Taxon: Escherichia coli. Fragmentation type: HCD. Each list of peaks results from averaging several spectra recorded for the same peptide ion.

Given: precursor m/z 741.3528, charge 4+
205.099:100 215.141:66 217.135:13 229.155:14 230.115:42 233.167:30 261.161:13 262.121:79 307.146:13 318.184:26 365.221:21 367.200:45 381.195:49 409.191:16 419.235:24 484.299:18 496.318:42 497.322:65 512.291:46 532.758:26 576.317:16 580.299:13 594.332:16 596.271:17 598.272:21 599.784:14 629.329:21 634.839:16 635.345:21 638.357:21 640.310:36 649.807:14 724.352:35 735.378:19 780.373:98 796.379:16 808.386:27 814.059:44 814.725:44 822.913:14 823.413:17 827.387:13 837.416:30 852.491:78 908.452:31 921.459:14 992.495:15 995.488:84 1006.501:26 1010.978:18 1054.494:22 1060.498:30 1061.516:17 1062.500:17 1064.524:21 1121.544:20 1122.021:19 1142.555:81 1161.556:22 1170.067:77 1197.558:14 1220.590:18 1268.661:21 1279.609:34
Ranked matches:
1. GFGF(+0.98)ITPDDGSKDVFVHFSAIQNDGYK (confidence 0.99)
PTMs: deamidation on F4; Chemical formula: C136H192N32O43; Calculated monoisotopic mass: 2961.3821 Da; Protein match: Cold shock protein CspA (cspA, P0A9X9); Species: Escherichia coli
Marked peaks: b2 = 205.099, int IT = 215.141, b3 = 262.121, y3 = 367.200, int FSAI = 419.235, y5 = 596.271, y11++ = 640.310, y21+++ = 780.373, y22+++ = 814.059, y7 = 837.416, y8 = 908.452, y9 = 995.488, y18++ = 1006.501, b20-H2O++ = 1054.494, y20++ = 1121.544, y10 = 1142.555, y21-NH3++ = 1161.556, y21++ = 1170.067, y22++ = 1220.590, y11 = 1279.609